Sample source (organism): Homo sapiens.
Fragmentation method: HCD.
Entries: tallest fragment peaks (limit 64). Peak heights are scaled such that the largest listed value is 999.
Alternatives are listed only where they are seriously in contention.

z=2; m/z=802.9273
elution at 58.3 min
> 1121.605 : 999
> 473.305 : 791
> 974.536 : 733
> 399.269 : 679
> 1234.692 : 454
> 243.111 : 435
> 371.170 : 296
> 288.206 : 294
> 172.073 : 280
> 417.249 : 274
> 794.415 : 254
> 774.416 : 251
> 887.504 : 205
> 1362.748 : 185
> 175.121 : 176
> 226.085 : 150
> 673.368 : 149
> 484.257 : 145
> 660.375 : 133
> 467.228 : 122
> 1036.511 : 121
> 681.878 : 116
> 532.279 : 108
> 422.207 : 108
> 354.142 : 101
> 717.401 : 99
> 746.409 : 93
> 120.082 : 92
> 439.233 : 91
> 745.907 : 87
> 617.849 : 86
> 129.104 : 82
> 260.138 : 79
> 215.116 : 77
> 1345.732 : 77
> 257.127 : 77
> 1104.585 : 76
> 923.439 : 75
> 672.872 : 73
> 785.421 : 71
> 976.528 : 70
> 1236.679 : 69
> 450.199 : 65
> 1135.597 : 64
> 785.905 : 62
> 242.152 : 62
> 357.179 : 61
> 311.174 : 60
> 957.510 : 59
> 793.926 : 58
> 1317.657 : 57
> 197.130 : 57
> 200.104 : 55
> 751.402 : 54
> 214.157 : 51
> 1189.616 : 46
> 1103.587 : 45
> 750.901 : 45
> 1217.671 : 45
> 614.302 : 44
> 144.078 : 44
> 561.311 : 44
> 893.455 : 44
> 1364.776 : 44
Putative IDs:
  NGAQLFSLNKDELR | 99%
Modified residues: none
Formula: C69H113N21O23
Monoisotopic mass: 1603.8318 Da
Bonds covered: 13 of 13
Protein match: Epidermal growth factor receptor kinase substrate 8 (EPS8, Q12929)
Residues: 751-764
Residues whose order the peaks leave open: none
Annotation:
> 1121.605 : 999 y9+
> 473.305 : 791 ?
> 974.536 : 733 y8+
> 399.269 : 679 ?
> 1234.692 : 454 y10+
> 243.111 : 435 b3+
> 371.170 : 296 b4+
> 288.206 : 294 y2+
> 172.073 : 280 b2+
> 417.249 : 274 y3+
> 794.415 : 254 prec-NH3++
> 774.416 : 251 y6+
> 887.504 : 205 y7+
> 1362.748 : 185 y11+
> 175.121 : 176 y1+
> 226.085 : 150 b3-NH3+
> 673.368 : 149 y11-NH3++
> 484.257 : 145 b5+
> 660.375 : 133 y5+
> 467.228 : 122 b5-NH3+
> 1036.511 : 121 ?
> 681.878 : 116 y11++
> 532.279 : 108 y4+
> 422.207 : 108 ?
> 354.142 : 101 b4-NH3+
> 717.401 : 99 y12++
> 746.409 : 93 y13++ M+1
> 120.082 : 92 imm(F)
> 439.233 : 91 ?
> 745.907 : 87 y13++
> 617.849 : 86 y10++
> 129.104 : 82 ?
> 260.138 : 79 ?
> 215.116 : 77 a3+
> 1345.732 : 77 y11-NH3+
> 257.127 : 77 int GAQ
> 1104.585 : 76 y9-NH3+
> 923.439 : 75 ?
> 672.872 : 73 y11-H2O++
> 785.421 : 71 ?
> 976.528 : 70 ?
> 1236.679 : 69 ?
> 450.199 : 65 ?
> 1135.597 : 64 ?
> 785.905 : 62 ?
> 242.152 : 62 int QL
> 357.179 : 61 ?
> 311.174 : 60 ?
> 957.510 : 59 y8-NH3+
> 793.926 : 58 prec-H2O++
> 1317.657 : 57 b12+
> 197.130 : 57 ?
> 200.104 : 55 int AQ
> 751.402 : 54 ?
> 214.157 : 51 int QL-CO
> 1189.616 : 46 ?
> 1103.587 : 45 y9-H2O+
> 750.901 : 45 ?
> 1217.671 : 45 y10-NH3+
> 614.302 : 44 b6-NH3+
> 144.078 : 44 a2+
> 561.311 : 44 y9++
> 893.455 : 44 ?
> 1364.776 : 44 ?